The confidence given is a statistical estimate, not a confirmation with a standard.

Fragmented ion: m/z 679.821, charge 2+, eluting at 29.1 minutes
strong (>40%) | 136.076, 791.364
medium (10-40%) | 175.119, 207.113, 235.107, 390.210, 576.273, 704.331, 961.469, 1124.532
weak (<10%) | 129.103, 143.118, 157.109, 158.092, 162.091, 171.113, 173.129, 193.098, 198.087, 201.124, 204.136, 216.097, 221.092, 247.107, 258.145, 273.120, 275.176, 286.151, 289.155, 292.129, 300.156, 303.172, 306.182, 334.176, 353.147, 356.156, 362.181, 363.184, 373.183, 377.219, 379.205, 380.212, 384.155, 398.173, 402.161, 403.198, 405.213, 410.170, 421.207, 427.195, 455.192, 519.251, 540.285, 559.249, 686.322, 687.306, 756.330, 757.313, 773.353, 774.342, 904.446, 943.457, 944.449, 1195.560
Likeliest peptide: YAYGISQGESQR
Match confidence: 99%
Mods: none
Formula: C58H87N17O21
Monoisotopic mass: 1357.6262 Da
Intensity explained: 89%
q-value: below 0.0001
Source protein: MltA-interacting protein (mipA, B4EXT9)
Species: Proteus mirabilis
Observed mass: 1357.627 Da
Stretches of unproven order: S10-Q11
Fragment matches:
y1	175.119
y3	390.210
y4	519.251
y5	576.273
y6	704.331
y7	791.364
y8	904.446
y9	961.469
y10	1124.532
y11	1195.560
b2	235.107
b3	398.173
b4	455.192
y1-H2O	157.109
y1-NH3	158.092
y2-NH3	286.151
y3-NH3	373.183
y5-NH3	559.249
y6-H2O	686.322
y6-NH3	687.306
y7-H2O	773.353
y7-NH3	774.342
y9-H2O	943.457
y9-NH3	944.449
a2	207.113
a4	427.195
int. GI-CO	143.118
int. GI	171.113
int. IS-CO	173.129
int. YG-CO	193.098
int. SQ-H2O	198.087
int. IS	201.124
int. SQ	216.097
int. YG	221.092
int. GIS	258.145
int. SQG	273.120
int. AYG	292.129
int. YGI	334.176
int. SQGE	402.161
int. AYGI	405.213
int. YGIS	421.207
imm Y	136.076

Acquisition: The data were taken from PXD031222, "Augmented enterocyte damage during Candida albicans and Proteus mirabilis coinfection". The study covers Candida albicans and Proteus mirabilis HI4320. Experimental condition: strain: HI4320; medium: KBM cell culture medium; treatment: none (unconditioned medium); time: 5 h. Proteins were proteolysed with trypsin. Instrument used: Q Exactive HF.